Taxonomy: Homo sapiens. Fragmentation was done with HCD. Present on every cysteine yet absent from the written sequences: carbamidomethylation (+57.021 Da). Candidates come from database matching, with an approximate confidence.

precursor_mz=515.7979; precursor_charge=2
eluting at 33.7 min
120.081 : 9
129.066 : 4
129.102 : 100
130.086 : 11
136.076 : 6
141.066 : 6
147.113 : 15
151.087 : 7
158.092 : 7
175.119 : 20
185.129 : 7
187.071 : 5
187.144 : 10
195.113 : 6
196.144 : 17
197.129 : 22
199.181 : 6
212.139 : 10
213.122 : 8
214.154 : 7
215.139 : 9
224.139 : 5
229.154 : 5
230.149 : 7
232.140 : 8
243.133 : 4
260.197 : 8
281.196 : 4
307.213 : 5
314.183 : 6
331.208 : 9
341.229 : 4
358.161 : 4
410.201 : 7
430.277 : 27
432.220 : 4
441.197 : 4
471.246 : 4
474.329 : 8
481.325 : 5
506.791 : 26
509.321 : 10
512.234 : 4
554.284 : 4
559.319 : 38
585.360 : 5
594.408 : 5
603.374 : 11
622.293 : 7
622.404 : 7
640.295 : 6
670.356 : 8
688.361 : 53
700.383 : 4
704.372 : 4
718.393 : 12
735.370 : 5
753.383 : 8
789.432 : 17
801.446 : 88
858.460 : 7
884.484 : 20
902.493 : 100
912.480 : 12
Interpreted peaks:
mz,ion
175.119,y1
232.140,y2
331.208,y3
430.277,y4
559.319,y5
688.361,y6
801.446,y7
902.493,y8
230.149,b2
700.383,b6
158.092,y1-NH3
314.183,y3-NH3
670.356,y6-H2O
884.484,y8-H2O
212.139,b2-H2O
213.122,b2-NH3
506.791,precursor-H2O++
187.144,TI-CO internal
197.129,TI-H2O internal
215.139,TI internal
243.133,IE internal
358.161,EEV internal
471.246,IEEV internal
Candidate: KTIEEVVGR 0.99
Mods: none
Error: -0.6 ppm
Intensity explained: 56%
Bonds covered: 8 of 8
Protein's organism: Homo sapiens
Precursor neutral mass: 1029.581 Da